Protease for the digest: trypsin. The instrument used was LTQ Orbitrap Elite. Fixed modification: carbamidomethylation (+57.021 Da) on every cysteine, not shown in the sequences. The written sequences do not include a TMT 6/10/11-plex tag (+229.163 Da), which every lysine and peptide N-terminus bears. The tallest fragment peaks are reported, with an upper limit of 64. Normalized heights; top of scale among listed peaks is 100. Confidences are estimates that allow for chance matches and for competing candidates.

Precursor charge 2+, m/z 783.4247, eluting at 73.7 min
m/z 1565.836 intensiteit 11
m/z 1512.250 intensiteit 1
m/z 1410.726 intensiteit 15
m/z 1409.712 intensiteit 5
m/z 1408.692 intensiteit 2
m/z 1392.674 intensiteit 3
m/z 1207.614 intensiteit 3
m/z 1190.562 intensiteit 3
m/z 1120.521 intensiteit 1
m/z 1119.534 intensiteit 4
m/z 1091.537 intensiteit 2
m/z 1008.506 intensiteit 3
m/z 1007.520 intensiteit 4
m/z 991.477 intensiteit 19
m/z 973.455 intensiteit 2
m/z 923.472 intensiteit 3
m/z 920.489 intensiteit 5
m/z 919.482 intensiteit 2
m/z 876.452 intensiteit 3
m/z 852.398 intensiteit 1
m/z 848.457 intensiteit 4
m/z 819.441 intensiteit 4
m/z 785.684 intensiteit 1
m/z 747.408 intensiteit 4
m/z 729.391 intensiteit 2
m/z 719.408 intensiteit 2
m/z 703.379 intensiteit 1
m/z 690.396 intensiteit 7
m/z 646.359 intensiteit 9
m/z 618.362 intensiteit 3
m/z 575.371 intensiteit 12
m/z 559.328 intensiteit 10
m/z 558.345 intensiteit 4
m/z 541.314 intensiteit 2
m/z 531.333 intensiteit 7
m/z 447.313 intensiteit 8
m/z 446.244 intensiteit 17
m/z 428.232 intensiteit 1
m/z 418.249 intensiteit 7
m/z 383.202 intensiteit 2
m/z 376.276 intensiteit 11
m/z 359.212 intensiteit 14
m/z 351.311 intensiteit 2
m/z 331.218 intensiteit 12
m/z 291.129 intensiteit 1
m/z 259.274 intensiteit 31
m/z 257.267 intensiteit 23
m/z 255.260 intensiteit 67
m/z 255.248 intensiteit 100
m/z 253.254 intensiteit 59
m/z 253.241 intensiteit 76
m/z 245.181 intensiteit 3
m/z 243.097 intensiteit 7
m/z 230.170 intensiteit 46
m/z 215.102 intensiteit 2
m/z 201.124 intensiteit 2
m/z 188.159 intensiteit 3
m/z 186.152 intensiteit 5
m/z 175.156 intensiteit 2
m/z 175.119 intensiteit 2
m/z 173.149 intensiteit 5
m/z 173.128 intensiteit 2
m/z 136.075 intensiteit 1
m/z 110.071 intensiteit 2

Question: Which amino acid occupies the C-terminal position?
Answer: K (lysine).

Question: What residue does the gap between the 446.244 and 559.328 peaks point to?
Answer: The residue matching the gap of 113.084 is leucine or isoleucine (L/I), residue mass 113.084.

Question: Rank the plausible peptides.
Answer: ESLSTEDQAK [very strong, 99%]

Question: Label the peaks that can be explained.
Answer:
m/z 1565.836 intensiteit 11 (precursor)
m/z 1512.250 intensiteit 1 (?)
m/z 1410.726 intensiteit 15 (?)
m/z 1409.712 intensiteit 5 (?)
m/z 1408.692 intensiteit 2 (?)
m/z 1392.674 intensiteit 3 (?)
m/z 1207.614 intensiteit 3 (?)
m/z 1190.562 intensiteit 3 (b9)
m/z 1120.521 intensiteit 1 (?)
m/z 1119.534 intensiteit 4 (b8)
m/z 1091.537 intensiteit 2 (a8)
m/z 1008.506 intensiteit 3 (?)
m/z 1007.520 intensiteit 4 (y7)
m/z 991.477 intensiteit 19 (b7)
m/z 973.455 intensiteit 2 (?)
m/z 923.472 intensiteit 3 (?)
m/z 920.489 intensiteit 5 (y6)
m/z 919.482 intensiteit 2 (?)
m/z 876.452 intensiteit 3 (b6)
m/z 852.398 intensiteit 1 (?)
m/z 848.457 intensiteit 4 (a6)
m/z 819.441 intensiteit 4 (y5)
m/z 785.684 intensiteit 1 (?)
m/z 747.408 intensiteit 4 (b5)
m/z 729.391 intensiteit 2 (b5-H2O)
m/z 719.408 intensiteit 2 (a5)
m/z 703.379 intensiteit 1 (?)
m/z 690.396 intensiteit 7 (y4)
m/z 646.359 intensiteit 9 (b4)
m/z 618.362 intensiteit 3 (a4)
m/z 575.371 intensiteit 12 (y3)
m/z 559.328 intensiteit 10 (b3)
m/z 558.345 intensiteit 4 (y3-NH3)
m/z 541.314 intensiteit 2 (b3-H2O)
m/z 531.333 intensiteit 7 (a3)
m/z 447.313 intensiteit 8 (y2)
m/z 446.244 intensiteit 17 (b2)
m/z 428.232 intensiteit 1 (b2-H2O)
m/z 418.249 intensiteit 7 (a2)
m/z 383.202 intensiteit 2 (?)
m/z 376.276 intensiteit 11 (y1)
m/z 359.212 intensiteit 14 (b1)
m/z 351.311 intensiteit 2 (?)
m/z 331.218 intensiteit 12 (a1)
m/z 291.129 intensiteit 1 (?)
m/z 259.274 intensiteit 31 (?)
m/z 257.267 intensiteit 23 (?)
m/z 255.260 intensiteit 67 (?)
m/z 255.248 intensiteit 100 (?)
m/z 253.254 intensiteit 59 (?)
m/z 253.241 intensiteit 76 (?)
m/z 245.181 intensiteit 3 (?)
m/z 243.097 intensiteit 7 (?)
m/z 230.170 intensiteit 46 (intact tag)
m/z 215.102 intensiteit 2 (?)
m/z 201.124 intensiteit 2 (?)
m/z 188.159 intensiteit 3 (?)
m/z 186.152 intensiteit 5 (?)
m/z 175.156 intensiteit 2 (?)
m/z 175.119 intensiteit 2 (?)
m/z 173.149 intensiteit 5 (?)
m/z 173.128 intensiteit 2 (?)
m/z 136.075 intensiteit 1 (?)
m/z 110.071 intensiteit 2 (?)

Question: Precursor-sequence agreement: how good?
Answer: The calculated m/z is 783.4248, so the error is -0.1 ppm.

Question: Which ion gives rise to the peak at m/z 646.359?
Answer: At m/z 646.359 the ion is b4, which denotes the first 4 residues (ESLS), charge 1+.

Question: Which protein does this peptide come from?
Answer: methylcrotonoyl-CoA carboxylase (MGAL_10B022238, A0A8B6E8N3), residues 505 to 514.